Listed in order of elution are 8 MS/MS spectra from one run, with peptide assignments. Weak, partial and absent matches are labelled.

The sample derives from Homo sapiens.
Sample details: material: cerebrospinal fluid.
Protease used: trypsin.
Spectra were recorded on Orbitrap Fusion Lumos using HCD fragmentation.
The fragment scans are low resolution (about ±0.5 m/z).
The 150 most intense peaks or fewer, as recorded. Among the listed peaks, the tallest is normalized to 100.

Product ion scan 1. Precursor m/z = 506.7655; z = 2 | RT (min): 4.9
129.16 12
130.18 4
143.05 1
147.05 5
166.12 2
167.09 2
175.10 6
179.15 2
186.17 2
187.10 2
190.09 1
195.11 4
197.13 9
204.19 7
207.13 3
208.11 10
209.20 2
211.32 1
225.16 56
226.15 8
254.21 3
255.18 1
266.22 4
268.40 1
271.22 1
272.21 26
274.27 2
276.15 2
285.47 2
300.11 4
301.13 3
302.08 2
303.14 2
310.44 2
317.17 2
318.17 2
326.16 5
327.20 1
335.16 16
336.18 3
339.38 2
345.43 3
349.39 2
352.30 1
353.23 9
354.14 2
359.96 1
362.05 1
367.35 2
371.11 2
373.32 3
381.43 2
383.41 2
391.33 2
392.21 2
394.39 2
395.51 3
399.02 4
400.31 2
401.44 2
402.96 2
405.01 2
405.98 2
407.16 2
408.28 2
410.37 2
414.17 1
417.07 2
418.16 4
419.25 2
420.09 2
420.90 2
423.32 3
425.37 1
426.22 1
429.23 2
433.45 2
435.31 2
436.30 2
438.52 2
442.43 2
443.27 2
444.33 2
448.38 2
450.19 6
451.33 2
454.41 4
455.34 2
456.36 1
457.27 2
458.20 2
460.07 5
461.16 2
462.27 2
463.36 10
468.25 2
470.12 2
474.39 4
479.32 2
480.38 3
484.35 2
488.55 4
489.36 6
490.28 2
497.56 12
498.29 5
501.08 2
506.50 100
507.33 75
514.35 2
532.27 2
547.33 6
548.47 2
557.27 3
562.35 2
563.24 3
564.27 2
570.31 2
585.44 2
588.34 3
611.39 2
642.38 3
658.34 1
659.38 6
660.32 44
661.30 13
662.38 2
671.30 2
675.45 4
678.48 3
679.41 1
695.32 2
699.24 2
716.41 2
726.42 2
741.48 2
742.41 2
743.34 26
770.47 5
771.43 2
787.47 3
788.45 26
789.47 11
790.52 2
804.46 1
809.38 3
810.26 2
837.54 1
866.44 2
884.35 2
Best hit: SHKPLN[+0.9840]MGK [firm, 98%]
Cleavages seen: 5 of 8
Order taken from the database: P4-M7
Fragment matches: 147.05 -> y1 +K | 204.19 -> y2 +G | 660.32 -> y6 | 788.45 -> y7 +K | 463.36 -> y8 2+ +H | 225.16 -> b2 +SH | 353.23 -> b3 +K | 809.38 -> b7 | 866.44 -> b8 +G | 129.16 -> y1-H2O | 208.11 -> b2-NH3 | 197.13 -> a2 | 335.16 -> y3 or b3-H2O | 497.56 -> parent-H2O 2+ | 354.14 -> b3 isotope | 789.47 -> y7 isotope

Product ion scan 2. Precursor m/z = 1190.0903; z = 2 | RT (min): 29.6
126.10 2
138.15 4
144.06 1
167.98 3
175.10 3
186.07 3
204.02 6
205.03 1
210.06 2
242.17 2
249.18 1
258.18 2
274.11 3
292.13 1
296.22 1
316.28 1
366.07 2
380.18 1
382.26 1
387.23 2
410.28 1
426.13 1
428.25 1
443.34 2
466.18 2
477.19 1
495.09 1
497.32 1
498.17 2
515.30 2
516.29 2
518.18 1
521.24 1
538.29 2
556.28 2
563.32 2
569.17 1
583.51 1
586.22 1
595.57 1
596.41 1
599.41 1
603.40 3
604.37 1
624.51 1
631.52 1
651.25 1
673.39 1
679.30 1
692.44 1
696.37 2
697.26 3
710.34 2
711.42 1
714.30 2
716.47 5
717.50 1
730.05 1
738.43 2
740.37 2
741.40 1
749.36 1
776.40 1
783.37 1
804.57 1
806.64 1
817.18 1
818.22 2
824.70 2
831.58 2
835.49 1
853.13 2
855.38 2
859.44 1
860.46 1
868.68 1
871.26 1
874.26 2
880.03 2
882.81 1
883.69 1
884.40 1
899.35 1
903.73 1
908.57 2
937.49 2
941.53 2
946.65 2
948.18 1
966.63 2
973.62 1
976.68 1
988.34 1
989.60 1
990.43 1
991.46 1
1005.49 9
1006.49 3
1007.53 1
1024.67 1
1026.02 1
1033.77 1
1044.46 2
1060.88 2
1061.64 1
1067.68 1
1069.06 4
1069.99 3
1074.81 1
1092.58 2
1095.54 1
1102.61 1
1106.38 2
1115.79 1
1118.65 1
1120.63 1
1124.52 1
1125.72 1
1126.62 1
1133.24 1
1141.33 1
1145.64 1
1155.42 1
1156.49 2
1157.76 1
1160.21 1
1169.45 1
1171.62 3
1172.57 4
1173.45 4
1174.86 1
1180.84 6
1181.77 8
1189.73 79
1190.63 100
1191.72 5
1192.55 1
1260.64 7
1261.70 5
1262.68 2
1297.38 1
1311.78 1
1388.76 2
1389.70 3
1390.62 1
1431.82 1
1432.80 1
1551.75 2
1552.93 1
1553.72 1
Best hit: IQGQELSAYQAPSPPAHSGFHR as its M+1 isotope [firm, 99%]
Cleavages seen: 14 of 21
From protein: Phosphatidylethanolamine-binding protein 4 (PEBP4, Q96S96)
Order taken from the database: G3-Q4, L6-A8, A11-P12, P15-A16, G19-H21
Fragment matches: 175.10 -> y1 +R | 516.29 -> y4 +GFH | 603.40 -> y5 +S | 740.37 -> y6 +H | 908.57 -> y8 +PA | 1005.49 -> y9 +P | 1092.58 -> y10 +S | 1260.64 -> y12 +AP | 1388.76 -> y13 +Q | 1551.75 -> y14 +Y | 776.40 -> y14 2+ | 976.68 -> y18 2+ | 1069.06 -> y20 2+ +GQ | 1133.24 -> y21 2+ +Q | 242.17 -> b2 +IQ | 556.28 -> b5 +GQE | 1118.65 -> b10 | 410.28 -> b4-NH3 | 538.29 -> b5-H2O | 738.43 -> b7-H2O | 1180.84 -> parent-H2O 2+ | 604.37 -> y5 isotope | 741.40 -> y6 isotope | 1006.49 -> y9 isotope | 1261.70 -> y12 isotope | 1552.93 -> y14 isotope

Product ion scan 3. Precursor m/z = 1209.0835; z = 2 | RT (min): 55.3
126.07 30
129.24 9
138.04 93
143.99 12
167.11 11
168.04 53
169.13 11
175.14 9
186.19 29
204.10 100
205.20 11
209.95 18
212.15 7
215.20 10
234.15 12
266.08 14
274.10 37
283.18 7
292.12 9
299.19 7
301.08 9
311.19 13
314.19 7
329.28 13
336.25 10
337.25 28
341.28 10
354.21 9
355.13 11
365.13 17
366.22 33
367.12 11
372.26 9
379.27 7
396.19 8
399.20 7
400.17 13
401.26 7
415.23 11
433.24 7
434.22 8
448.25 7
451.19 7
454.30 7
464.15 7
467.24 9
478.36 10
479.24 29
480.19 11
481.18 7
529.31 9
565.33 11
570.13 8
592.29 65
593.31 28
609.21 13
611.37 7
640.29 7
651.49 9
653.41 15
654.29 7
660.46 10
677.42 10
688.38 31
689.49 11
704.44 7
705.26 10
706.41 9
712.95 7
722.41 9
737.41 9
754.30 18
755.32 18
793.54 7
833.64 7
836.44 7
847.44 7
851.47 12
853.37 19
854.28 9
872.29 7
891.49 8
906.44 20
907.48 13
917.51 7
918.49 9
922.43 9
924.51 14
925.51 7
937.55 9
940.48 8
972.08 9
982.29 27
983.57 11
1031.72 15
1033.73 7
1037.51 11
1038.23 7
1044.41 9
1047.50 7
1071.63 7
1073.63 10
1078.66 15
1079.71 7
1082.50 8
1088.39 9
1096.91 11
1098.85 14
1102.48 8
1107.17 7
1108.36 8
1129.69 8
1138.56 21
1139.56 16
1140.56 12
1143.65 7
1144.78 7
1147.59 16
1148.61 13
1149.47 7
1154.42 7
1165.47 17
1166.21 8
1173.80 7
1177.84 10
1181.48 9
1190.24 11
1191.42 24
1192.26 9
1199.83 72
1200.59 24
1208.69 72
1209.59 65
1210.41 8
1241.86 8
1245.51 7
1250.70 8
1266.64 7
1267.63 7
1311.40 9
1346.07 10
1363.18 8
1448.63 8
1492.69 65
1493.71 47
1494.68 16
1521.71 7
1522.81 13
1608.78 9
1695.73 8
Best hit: QGPVNLLSDPEQ[+0.9840]GVEVTGQ[+0.9840]YER [tentative, 60%] or QGPVNLLSDPEQGVEVTGQ[+0.9840]YER as its M+1 isotope [speculative, 25%]
The extra dalton could be deamidation or an isotope peak.
From protein: Inter-alpha-trypsin inhibitor heavy chain H4 (ITIH4, Q14624)
Fragment matches (first sequence): 175.14 -> y1 +R | 467.24 -> y3 +YE | 653.41 -> y5 +GQ[+0.9840] | 754.30 -> y6 +T | 853.37 -> y7 +V | 1138.56 -> y10 +GVE | 1493.71 -> y13 +PEQ[+0.9840] | 1608.78 -> y14 +D | 1695.73 -> y15 +S | 186.19 -> b2 +QG | 283.18 -> b3 +P | 609.21 -> b6 +VNL | 722.41 -> b7 +L | 924.51 -> b9 +SD | 836.44 -> y7-NH3 | 168.04 -> b2-H2O | 266.08 -> b3-NH3 | 365.13 -> b4-NH3 | 479.24 -> b5-NH3 | 592.29 -> b6-NH3 | 704.44 -> b7-H2O | 906.44 -> b9-H2O | 354.21 -> a4 | 1199.83 -> parent-H2O 2+ | 480.19 -> b5-NH3 isotope | 593.31 -> b6-NH3 isotope | 654.29 -> y5 isotope | 854.28 -> y7 isotope | 925.51 -> b9 isotope | 1139.56 -> y10 isotope | 1494.68 -> y13 isotope

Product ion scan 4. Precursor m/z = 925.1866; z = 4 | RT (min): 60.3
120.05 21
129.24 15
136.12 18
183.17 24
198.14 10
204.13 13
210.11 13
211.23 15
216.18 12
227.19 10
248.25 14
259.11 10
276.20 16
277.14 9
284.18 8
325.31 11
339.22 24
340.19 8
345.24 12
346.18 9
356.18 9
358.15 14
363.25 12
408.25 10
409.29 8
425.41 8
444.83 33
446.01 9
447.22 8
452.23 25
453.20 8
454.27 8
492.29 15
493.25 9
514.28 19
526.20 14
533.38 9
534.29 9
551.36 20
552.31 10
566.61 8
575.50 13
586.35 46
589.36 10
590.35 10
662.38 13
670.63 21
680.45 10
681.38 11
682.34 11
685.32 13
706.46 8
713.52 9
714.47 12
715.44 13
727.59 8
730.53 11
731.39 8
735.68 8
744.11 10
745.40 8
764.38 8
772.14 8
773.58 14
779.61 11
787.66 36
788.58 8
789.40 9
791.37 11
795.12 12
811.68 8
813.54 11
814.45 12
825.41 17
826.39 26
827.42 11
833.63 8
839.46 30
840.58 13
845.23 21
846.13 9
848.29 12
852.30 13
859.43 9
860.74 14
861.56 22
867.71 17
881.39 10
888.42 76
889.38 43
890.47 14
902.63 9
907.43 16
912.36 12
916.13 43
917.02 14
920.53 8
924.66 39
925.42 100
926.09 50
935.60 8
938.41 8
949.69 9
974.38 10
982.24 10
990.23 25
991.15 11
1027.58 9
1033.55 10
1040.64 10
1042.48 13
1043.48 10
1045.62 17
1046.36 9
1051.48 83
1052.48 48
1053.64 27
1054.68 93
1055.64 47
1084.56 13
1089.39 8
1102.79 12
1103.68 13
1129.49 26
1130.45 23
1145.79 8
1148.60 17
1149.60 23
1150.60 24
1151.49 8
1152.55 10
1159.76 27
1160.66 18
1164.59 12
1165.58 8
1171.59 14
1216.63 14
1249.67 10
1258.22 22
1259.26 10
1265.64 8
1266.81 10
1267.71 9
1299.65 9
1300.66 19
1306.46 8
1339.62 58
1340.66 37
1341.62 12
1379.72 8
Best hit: YGHGVSEEDKGFGPIFEEQ[+0.9840]PINTIYPEESLEGK as its M+1 isotope [tentative, 50%] or YGHGVSEEDKGFGPIFEEQPIN[+0.9840]TIYPEESLEGK as its M+1 isotope [speculative, 35%]
From protein: Contactin-1 (CNTN1, Q12860)
Fragment matches (first sequence): 204.13 -> y2 +GK | 533.38 -> y5 +SLE | 662.38 -> y6 +E | 791.37 -> y7 +E | 888.42 -> y8 +P | 444.83 -> y8 2+ | 1051.48 -> y9 +Y | 1164.59 -> y10 +I | 1265.64 -> y11 +T | 1379.72 -> y12 +N | 358.15 -> b3 +YGH | 514.28 -> b5 +GV | 859.43 -> b8 +SEE | 974.38 -> b9 +D | 1306.46 -> b12 +KGF | 787.66 -> b15 2+ +GPI | 1054.68 -> b19 2+ | 1216.63 -> b22 2+ +PIN | 120.05 -> imm F | 889.38 -> y8 isotope | 1052.48 -> y9 isotope | 1165.58 -> y10 isotope

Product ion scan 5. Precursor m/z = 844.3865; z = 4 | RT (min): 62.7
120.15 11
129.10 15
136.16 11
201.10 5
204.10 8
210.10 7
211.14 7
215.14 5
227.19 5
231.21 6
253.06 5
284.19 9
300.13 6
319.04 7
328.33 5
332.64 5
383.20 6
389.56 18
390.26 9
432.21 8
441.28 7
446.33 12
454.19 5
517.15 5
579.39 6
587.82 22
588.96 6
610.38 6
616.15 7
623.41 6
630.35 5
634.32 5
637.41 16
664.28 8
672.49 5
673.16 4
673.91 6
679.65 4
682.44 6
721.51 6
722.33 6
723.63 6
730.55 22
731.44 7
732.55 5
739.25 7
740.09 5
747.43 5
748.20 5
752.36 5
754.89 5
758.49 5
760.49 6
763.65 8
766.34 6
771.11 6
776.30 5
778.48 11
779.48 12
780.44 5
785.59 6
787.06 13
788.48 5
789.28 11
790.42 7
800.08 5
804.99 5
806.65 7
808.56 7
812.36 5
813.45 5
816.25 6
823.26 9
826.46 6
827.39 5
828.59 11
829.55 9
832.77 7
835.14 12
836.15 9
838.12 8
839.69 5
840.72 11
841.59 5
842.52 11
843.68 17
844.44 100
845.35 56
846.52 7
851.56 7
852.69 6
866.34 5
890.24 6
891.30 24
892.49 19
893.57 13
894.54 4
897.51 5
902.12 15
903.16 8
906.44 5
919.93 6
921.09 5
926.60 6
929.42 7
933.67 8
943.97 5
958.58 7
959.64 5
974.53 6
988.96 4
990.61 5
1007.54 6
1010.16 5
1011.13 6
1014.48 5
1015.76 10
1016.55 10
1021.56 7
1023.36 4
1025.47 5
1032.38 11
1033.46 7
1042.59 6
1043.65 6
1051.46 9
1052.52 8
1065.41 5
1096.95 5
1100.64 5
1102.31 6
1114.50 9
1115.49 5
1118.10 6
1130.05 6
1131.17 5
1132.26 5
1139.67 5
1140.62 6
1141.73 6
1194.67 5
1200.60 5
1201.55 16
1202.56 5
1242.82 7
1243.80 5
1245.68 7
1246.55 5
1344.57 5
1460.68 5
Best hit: DHNC[+57.0215]HNLPEGVADLTQ[+0.9840]IDVNVQDHFWDGK [tentative, 40%] or DHNC[+57.0215]HNLPEGVADLTQIDVNVQ[+0.9840]DHFWDGK [speculative, 35%] or DHNC[+57.0215]HNLPEGVADLTQIDVN[+0.9840]VQDHFWDGK [speculative, 15%]
The doubt is over which residue is modified.
From protein: Scrapie-responsive protein 1 (SCRG1, O75711)
Fragment matches (first sequence): 204.10 -> y2 +GK | 319.04 -> y3 +D | 789.28 -> y6 +HFW | 1032.38 -> y8 +QD | 1245.68 -> y10 +NV | 851.56 -> y14 2+ | 1051.46 -> y18 2+ | 1242.82 -> y22 2+ | 253.06 -> b2 +DH | 664.28 -> b5 +NC[+57.0215]H | 332.64 -> b5 2+ | 389.56 -> b6 2+ +N | 891.30 -> b7 +L | 446.33 -> b7 2+ | 587.82 -> b10 2+ +PEG | 637.41 -> b11 2+ +V | 1065.41 -> b19 2+ | 129.10 -> y1-H2O | 730.55 -> b13 2+ or y12 2+ | 787.06 -> b14 2+ or y13 2+ | 902.12 -> y15 2+ or b16 2+ | 1015.76 -> b18 2+ or y17 2+ | 120.15 -> imm F | 790.42 -> y6 isotope | 1033.46 -> y8 isotope | 1246.55 -> y10 isotope

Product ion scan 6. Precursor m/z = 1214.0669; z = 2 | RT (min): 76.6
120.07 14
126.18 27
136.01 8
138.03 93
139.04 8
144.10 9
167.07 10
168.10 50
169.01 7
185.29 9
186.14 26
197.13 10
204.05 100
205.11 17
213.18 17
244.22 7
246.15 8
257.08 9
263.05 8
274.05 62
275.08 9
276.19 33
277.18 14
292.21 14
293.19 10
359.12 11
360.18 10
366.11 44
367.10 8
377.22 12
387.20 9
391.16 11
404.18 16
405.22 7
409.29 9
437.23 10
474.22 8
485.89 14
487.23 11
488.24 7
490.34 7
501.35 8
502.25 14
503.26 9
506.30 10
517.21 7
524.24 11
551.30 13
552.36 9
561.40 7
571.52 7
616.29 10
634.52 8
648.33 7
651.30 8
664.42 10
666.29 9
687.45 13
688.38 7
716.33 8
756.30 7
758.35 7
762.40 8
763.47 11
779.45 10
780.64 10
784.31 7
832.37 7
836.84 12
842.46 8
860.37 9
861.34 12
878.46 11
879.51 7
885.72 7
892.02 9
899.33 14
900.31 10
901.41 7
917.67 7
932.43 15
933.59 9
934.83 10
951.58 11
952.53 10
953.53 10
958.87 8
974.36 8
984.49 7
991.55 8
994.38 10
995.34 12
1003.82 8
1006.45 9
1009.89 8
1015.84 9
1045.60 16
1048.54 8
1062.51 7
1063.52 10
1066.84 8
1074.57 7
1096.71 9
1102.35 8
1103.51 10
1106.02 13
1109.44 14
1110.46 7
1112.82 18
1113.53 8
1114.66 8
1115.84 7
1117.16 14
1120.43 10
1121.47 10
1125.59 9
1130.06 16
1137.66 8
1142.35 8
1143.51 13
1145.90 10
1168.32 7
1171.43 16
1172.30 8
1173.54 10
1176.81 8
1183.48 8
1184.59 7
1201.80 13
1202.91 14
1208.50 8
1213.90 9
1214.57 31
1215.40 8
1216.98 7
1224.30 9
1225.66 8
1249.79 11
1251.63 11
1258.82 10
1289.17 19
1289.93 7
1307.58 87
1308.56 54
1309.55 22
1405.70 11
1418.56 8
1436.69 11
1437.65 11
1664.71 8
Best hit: LVFQQFDLEPSEGCFYDYVK [firm, 99%]
Cleavages seen: 11 of 19
From protein: Complement C1r subcomponent (C1R, P00736)
Order taken from the database: L1-V2, F3-Q5, P10-E12, G13-F15, V19-K20
Fragment matches: 246.15 -> y2 +VK | 409.29 -> y3 +Y | 524.24 -> y4 +D | 687.45 -> y5 +Y | 994.38 -> y8 +GCF | 1307.58 -> y11 +PSE | 1436.69 -> y12 +E | 1664.71 -> y14 +DL | 213.18 -> b2 +LV | 616.29 -> b5 +FQQ | 763.47 -> b6 +F | 878.46 -> b7 +D | 991.55 -> b8 +L | 1120.43 -> b9 +E | 391.16 -> y3-H2O | 506.30 -> y4-H2O | 1418.56 -> y12-H2O | 860.37 -> b7-H2O | 861.34 -> b7-NH3 | 974.36 -> b8-NH3 | 1103.51 -> b9-NH3 | 185.29 -> a2 | 120.07 -> imm F | 136.01 -> imm Y | 688.38 -> y5 isotope | 879.51 -> b7 isotope | 1308.56 -> y11 isotope | 1437.65 -> y12 isotope

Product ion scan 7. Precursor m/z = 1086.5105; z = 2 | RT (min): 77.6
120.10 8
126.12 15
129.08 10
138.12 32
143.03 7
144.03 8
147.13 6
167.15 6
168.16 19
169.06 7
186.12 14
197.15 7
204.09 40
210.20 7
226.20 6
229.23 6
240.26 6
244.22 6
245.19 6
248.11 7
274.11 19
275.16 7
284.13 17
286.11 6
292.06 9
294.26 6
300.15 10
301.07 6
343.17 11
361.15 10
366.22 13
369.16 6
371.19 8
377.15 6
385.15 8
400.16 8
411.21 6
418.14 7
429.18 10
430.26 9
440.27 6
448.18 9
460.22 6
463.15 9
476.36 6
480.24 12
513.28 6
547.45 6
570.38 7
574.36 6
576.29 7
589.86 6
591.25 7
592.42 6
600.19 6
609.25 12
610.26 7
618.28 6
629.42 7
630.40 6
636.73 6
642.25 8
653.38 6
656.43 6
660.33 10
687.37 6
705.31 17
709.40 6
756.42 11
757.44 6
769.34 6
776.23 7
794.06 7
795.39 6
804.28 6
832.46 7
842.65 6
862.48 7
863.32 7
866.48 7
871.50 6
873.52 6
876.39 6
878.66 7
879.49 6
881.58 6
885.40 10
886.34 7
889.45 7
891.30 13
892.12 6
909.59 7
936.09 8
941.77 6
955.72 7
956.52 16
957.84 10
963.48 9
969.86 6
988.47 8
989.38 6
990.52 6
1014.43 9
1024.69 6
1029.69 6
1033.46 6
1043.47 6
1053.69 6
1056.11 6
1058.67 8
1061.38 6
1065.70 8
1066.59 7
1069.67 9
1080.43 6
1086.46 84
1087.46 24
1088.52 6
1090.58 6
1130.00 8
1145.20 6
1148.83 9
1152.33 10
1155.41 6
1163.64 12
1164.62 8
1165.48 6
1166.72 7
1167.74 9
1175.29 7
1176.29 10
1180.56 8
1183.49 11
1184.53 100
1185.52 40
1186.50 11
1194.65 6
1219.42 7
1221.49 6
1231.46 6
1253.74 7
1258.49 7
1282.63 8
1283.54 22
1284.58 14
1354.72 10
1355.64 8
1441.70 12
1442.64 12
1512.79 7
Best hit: GILSC[+57.0215]EASAVPMAEFQ[+0.9840]WFK [firm, 99%]
Cleavages seen: 14 of 18
From protein: Opioid-binding protein/cell adhesion molecule (OPCML, Q14982)
Order taken from the database: G1-L3, C5-E6, P11-M12
Fragment matches: 147.13 -> y1 +K | 294.26 -> y2 +F | 480.24 -> y3 +W | 609.25 -> y4 +Q[+0.9840] | 756.42 -> y5 +F | 885.40 -> y6 +E | 956.52 -> y7 +A | 1184.53 -> y9 +PM | 1283.54 -> y10 +V | 1354.72 -> y11 +A | 1441.70 -> y12 +S | 1512.79 -> y13 +A | 284.13 -> b3 +GIL | 371.19 -> b4 +S | 660.33 -> b6 +C[+57.0215]E | 889.45 -> b9 +ASA | 988.47 -> b10 +V | 129.08 -> y1-H2O | 463.15 -> y3-NH3 | 591.25 -> y4-H2O | 513.28 -> b5-H2O | 143.03 -> a2 | 343.17 -> a4 | 120.10 -> imm F | 757.44 -> y5 isotope | 886.34 -> y6 isotope | 989.38 -> b10 isotope | 1185.52 -> y9 isotope | 1284.58 -> y10 isotope | 1355.64 -> y11 isotope | 1442.64 -> y12 isotope

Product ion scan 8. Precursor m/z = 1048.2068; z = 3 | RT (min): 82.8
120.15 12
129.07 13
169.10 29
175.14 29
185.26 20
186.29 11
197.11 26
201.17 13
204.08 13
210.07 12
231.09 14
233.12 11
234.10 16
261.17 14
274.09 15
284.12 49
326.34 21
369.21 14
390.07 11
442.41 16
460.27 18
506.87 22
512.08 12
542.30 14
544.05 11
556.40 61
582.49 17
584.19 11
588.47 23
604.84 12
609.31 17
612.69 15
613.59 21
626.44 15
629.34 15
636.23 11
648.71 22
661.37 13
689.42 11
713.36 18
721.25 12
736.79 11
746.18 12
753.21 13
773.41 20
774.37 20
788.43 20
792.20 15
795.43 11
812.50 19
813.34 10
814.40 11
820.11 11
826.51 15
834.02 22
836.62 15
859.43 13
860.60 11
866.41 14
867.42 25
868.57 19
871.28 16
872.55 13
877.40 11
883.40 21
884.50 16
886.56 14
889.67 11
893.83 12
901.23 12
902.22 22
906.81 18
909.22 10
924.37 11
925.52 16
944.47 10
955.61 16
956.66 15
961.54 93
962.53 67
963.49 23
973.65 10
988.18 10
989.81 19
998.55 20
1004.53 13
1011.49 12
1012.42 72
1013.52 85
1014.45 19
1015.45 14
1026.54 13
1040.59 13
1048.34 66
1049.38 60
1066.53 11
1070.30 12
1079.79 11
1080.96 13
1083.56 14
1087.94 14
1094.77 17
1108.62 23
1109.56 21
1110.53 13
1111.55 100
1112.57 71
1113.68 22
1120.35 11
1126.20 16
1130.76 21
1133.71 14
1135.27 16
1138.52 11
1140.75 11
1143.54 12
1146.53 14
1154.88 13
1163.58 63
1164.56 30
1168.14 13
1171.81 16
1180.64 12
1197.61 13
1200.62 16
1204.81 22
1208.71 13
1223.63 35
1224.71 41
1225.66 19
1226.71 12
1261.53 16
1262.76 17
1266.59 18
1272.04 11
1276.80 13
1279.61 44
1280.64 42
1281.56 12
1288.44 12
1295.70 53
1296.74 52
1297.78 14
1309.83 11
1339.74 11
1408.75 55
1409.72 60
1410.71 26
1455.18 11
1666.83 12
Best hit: SVHPYEVAEVIALPVEQGN[+0.9840]FPYLQWVR as its M+1 isotope [fair, 75%] or SVHPYEVAEVIALPVEQ[+0.9840]GNFPYLQWVR as its M+1 isotope [speculative, 10%]
From protein: Protein CutA (CUTA, O60888)
Fragment matches (first sequence): 175.14 -> y1 +R | 460.27 -> y3 +WV | 588.47 -> y4 +Q | 961.54 -> y7 +PYL | 1108.62 -> y8 +F | 1223.63 -> y9 +N[+0.9840] | 1280.64 -> y10 +G | 1408.75 -> y11 +Q | 1279.61 -> y22 2+ | 1409.72 -> y24 2+ +PY | 584.19 -> b5 | 713.36 -> b6 +E | 812.50 -> b7 +V | 883.40 -> b8 +A | 1012.42 -> b9 +E | 506.87 -> b9 2+ | 1111.55 -> b10 +V | 556.40 -> b10 2+ | 1224.71 -> b11 +I | 1295.70 -> b12 +A | 944.47 -> y7-NH3 | 169.10 -> b2-H2O | 1083.56 -> a10 | 867.42 -> y14 2+ or b16 2+ | 120.15 -> imm F | 813.34 -> b7 isotope | 962.53 -> y7 isotope | 1112.57 -> b10 isotope | 1225.66 -> b11 isotope | 1281.56 -> y10 isotope | 1296.74 -> b12 isotope